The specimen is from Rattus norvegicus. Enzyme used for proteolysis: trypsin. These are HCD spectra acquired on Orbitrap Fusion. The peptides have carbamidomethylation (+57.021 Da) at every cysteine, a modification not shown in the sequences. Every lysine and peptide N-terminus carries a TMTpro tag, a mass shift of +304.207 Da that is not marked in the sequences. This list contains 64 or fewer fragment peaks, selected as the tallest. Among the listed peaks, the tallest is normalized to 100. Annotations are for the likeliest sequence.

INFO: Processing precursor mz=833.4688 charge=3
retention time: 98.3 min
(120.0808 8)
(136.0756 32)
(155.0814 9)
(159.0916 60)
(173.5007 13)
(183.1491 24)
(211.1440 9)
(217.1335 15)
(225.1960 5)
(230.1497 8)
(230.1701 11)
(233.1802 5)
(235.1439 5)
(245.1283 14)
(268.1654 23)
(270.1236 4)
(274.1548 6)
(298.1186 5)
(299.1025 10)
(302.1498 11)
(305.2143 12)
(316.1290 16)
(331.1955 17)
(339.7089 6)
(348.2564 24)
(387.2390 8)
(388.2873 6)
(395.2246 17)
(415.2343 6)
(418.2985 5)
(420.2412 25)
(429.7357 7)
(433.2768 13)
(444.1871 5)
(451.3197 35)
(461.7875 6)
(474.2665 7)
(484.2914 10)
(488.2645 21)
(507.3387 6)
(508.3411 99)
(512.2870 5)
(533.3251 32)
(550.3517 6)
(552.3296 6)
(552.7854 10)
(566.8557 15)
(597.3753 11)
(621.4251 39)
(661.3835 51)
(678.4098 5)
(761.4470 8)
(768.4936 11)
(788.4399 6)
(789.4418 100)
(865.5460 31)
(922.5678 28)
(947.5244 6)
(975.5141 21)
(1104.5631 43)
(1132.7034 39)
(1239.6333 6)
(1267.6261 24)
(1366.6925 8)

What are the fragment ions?
120.0808	immonium F
136.0756	immonium Y
155.0814	internal GP
159.0916	immonium W
183.1491	internal PL-CO
211.1440	internal PL
217.1335	internal PF-CO
245.1283	internal PF
268.1654	internal PLG
298.1186	internal WE-H2O
302.1498	internal GPF
305.2143	whole tag
316.1290	internal WE
415.2343	internal LGPF
420.2412	b1
433.2768	y5++
444.1871	internal QWE
451.3197	y1
461.7875	y6++
508.3411	y2
512.2870	internal PLGPF
533.3251	b2
566.8557	y8++
621.4251	y3
661.3835	b3
761.4470	a4
768.4936	y4
789.4418	b4
865.5460	y5
922.5678	y6
947.5244	a5
975.5141	b5
1104.5631	b6
1132.7034	y8
1239.6333	a7
1267.6261	b7
1366.6925	b8

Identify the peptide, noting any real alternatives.
1) DIQQWEYVPLGPFLGK [very high]